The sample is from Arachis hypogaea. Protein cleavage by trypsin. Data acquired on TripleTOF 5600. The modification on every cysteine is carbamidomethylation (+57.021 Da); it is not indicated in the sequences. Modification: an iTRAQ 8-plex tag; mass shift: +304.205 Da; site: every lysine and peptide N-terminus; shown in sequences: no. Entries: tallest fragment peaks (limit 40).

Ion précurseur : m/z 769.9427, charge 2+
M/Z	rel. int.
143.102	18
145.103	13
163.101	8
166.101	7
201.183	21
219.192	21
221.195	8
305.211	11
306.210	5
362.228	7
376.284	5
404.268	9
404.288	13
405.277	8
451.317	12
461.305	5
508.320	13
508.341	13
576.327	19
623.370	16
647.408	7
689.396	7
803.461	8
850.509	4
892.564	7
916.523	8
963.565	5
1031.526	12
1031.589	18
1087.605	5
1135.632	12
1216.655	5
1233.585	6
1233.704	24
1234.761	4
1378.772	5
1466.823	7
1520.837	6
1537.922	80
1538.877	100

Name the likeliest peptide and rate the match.
VGDININ(deam)GK
Est. probability: 0.99

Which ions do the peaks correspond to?
m/z 376.28: a1
m/z 404.29: b1
m/z 451.32: y1
m/z 461.31: b2
m/z 508.34: y2
m/z 576.33: b3
m/z 623.37: y3
m/z 803.46: b5
m/z 850.51: y5
m/z 916.52: b6
m/z 963.57: y6
m/z 1031.59: b7
m/z 1135.63: y8

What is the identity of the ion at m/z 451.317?
The ion y1 accounts for m/z 451.317: the last residue (K), charge 1+.

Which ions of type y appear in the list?
y1, y2, y3, y5, y6 and y8.

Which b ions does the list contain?
b1, b2, b3, b5, b6 and b7.